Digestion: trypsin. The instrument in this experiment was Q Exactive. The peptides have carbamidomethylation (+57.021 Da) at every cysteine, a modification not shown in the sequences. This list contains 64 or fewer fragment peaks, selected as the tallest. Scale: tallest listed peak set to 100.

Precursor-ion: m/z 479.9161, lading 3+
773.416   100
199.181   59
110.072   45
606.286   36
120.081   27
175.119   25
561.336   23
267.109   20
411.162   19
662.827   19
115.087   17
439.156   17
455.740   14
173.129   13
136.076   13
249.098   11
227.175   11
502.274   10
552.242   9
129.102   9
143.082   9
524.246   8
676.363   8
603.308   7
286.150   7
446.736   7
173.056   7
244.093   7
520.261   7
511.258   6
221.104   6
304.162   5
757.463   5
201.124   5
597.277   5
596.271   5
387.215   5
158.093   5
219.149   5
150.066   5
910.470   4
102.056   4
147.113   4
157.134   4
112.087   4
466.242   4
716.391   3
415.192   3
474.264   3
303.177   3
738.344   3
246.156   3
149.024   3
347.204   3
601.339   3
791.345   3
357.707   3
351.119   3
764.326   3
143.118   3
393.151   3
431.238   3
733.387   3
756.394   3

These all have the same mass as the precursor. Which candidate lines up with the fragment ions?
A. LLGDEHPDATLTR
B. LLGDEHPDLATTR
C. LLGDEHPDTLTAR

C: LLGDEHPDTLTAR. Matched fragment ions of the b and y series: 11 for A, 11 for B and 13 for C.

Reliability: very strong
Peak annotations:
773.42,y7+
199.18,a2+
110.07,imm. H
606.29,y11++
175.12,y1+
561.34,y5+
267.11,internal EH
662.83,y12++
439.16,internal GDEH
455.74,y8++
249.10,internal EH-H2O
227.18,b2+
676.36,y6+
446.74,y8-H2O++
520.26,y9++
511.26,y9-H2O++
597.28,y11-H2O++
387.22,y7++
158.09,y1-NH3+
910.47,y8+
102.06,imm. E
112.09,imm. R-NH3
246.16,y2+
347.20,y3+
756.39,y7-NH3+
Probable co-eluting peptide: DGAIEIEGR/2 at m/z 480.24, with b2+ 173.06, b3+ 244.09, y4+ 474.26, y5+ 603.31, y6+ 716.39